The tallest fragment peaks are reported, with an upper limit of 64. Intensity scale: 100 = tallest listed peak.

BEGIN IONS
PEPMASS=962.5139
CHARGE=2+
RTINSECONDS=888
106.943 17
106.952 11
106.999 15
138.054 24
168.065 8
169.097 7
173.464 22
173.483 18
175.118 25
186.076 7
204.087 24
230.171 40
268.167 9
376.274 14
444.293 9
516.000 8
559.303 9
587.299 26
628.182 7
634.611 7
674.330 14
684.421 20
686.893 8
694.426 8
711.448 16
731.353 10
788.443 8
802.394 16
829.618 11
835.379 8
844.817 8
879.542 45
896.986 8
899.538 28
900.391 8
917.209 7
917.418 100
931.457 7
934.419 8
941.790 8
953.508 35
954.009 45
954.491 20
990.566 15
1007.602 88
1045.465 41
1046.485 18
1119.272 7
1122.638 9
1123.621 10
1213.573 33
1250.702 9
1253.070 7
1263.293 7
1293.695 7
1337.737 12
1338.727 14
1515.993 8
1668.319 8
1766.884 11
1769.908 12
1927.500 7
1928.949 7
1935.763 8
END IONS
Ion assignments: y1 at 175.118; y4 at 444.293; y7 at 711.448; y9 at 879.542; y10 at 1007.602; y11 at 1122.638; y13 at 1250.702; y14 at 1337.737; b5 at 587.299; b6 at 674.330; b7 at 731.353; b8 at 802.394; b9 at 917.418; b10 at 1045.465; b12 at 1213.573; y7-NH3 at 694.426; y10-NH3 at 990.566; a5 at 559.303; precursor-H2O^2 at 953.508; precursor-NH3^2 at 954.009; PA internal at 169.097; APV internal at 268.167; intact tag at 230.171
Possible sequences:
1. (tmt)-GGGGESGADQPAPVAVAVR (99%)
Molecular formula: C78[13C]4H135N24[15N]O28; Monoisotopic mass: 1923.0013 Da; Explained intensity: 57%; Backbone bonds with an ion: 9 of 18; Organism: Chlamydomonas reinhardtii; Measured neutral mass: 1923.013 Da

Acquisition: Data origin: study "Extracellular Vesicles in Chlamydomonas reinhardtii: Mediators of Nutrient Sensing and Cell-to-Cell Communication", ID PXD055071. Taxon: Chlamydomonas reinhardtii. Cells grown in TAP or nitrogen-free TAP under continuous light at 25 °C; extracellular vesicles isolated from culture medium and proteins analysed by LC-MS/MS on an Orbitrap Fusion. Sample conditions: material: extracellular vesicles from culture medium. Protease for the digest: trypsin. Instrument: Orbitrap Fusion (fragmentation by HCD).